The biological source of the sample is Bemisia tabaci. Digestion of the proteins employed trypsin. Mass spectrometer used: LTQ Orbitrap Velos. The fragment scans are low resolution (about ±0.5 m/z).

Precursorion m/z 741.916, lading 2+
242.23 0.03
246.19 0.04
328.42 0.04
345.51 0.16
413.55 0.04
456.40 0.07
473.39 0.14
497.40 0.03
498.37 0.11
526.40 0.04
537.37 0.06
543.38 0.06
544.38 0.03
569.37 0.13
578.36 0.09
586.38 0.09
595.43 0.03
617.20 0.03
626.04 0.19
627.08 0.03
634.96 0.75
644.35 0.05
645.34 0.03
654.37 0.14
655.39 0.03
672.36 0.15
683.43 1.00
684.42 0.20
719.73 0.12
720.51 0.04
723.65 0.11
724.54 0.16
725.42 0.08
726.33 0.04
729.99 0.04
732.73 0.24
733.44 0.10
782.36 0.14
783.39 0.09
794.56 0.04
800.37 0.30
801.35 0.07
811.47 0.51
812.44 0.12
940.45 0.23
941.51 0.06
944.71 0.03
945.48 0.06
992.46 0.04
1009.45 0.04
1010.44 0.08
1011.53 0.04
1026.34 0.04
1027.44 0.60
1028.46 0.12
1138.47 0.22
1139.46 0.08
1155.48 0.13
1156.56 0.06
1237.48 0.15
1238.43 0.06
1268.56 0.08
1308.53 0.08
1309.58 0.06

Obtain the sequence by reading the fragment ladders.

A neutral mass of 1481.817 Da follows from the precursor at m/z 741.916 with charge 2+.

The y ions, taken from the C-terminus, build up from water plus a proton (19.018):
y2 246.19: +227.17 = tentatively A + R, or K/Q + V, or L/I + N, order unknown
y4 473.39: +227.20 = tentatively A + R, or K/Q + V, or L/I + N, order unknown
y5 586.38: +112.99 = L/I
y6 683.43: +97.05 = P
y7 811.47: +128.04 = K/Q
y8 940.45: +128.98 = E
y9 1027.44: +86.99 = S
y10 1155.48: +128.04 = K/Q
y11 1268.56: +113.08 = L/I
Step from the final y ion to the whole peptide (MH+): 214.26 = tentatively D + V, or L/I + T, order unknown

With a proton (1.007) as the starting point, the b ladder from the N-terminus reads:
b? 543.38: +542.37 = a stretch of undetermined residues
b? 672.36: +128.98 = E
b? 800.37: +128.01 = K/Q
b? 1010.44: +210.07 = tentatively L/I + P, order unknown
b? 1138.47: +128.03 = K/Q
b? 1237.48: +99.01 = V
b? 1308.53: +71.05 = A
Gap from the last b ion to MH+ - H2O: 156.28 = R

Combined: (214.26 Da)L(K/Q)SE(K/Q)PL(K/Q)VAR. These steps give only the mass of each gap. Read L as L or I.

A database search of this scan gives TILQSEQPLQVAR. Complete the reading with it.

214.26 Da is TI, whose residues add up to 214.132.
Peptide mass: 1481.820 Da (calculated).

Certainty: firm
Matched peaks: y2 at 246.19, y4 at 473.39, b5-NH3 at 526.40, b5 at 543.38, y5-NH3 or y10-H2O 2+ at 569.37, y10 2+ at 578.36, y5 at 586.38, y11-H2O 2+ at 626.04, y11 2+ at 634.96, a6 at 644.35, b6-H2O at 654.37, b6 at 672.36, y6 at 683.43, y6 isotope at 684.42, p-H2O 2+ at 732.73, b7-H2O at 782.36, b7 at 800.37, b7 isotope at 801.35, y7 at 811.47, y7 isotope at 812.44, y8 at 940.45, y8 isotope at 941.51, b9-H2O at 992.46, y9-H2O at 1009.45, b9 at 1010.44, b9 isotope at 1011.53, y9 at 1027.44, y9 isotope at 1028.46, b10 at 1138.47, b10 isotope at 1139.46, y10 at 1155.48, y10 isotope at 1156.56, b11 at 1237.48, b11 isotope at 1238.43, y11 at 1268.56, b12 at 1308.53, b12 isotope at 1309.58